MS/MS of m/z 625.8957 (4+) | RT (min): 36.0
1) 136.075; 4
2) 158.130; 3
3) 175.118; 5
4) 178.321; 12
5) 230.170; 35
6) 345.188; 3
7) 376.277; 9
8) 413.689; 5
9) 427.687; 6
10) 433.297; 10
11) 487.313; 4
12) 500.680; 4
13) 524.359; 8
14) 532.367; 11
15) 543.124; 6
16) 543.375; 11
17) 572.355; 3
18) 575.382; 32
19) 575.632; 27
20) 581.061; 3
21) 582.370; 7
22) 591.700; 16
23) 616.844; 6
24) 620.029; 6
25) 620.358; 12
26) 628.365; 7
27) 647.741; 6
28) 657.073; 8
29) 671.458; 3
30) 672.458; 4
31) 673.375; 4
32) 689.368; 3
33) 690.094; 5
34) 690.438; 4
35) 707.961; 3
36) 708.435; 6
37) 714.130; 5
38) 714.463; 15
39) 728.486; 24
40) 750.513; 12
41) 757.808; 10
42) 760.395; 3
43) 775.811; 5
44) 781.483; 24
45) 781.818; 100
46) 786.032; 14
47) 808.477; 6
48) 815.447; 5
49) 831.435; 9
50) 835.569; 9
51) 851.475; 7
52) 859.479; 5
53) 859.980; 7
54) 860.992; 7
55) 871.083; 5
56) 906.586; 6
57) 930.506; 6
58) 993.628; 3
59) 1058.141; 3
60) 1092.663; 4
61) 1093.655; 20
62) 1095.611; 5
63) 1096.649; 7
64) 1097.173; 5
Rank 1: SDEK(+229.16)AAVAGK(+229.16)K(+229.16)PVVGK(+229.16), very high, 99%
Formula: C101[13C]16H202N24[15N]4O30
Precursor mass error: -0.9 ppm
Intensity explained: 44%
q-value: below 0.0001
From protein: Large ribosomal subunit protein uL4 (RPL4, P36578)
Taxon: Homo sapiens
Observed mass: 2499.554 Da
Assignments:
whole tag	230.170
b4++	345.188
y1+	376.277
y2+	433.297
y8+++	500.680
y9+++	524.359
y3+	532.367
y13++++	543.124
y6++	543.375
y14++++	575.382
y14++++ M+1	575.632
y11+++	581.061
b11+++	591.700
b13+++	657.073
internal-DEK(+229.16)A	673.375
b4+	689.368
b14+++	690.094
y5+	728.486
y8++	750.513
b5+	760.395
y9++	786.032
b6+	831.435
y10++	835.569
y11++	871.083
b7+	930.506

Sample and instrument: Organism of origin: Homo sapiens. Sample details: material: cultured cells. Cleaved with trypsin. Instrument: Orbitrap Fusion Lumos (fragmentation by HCD).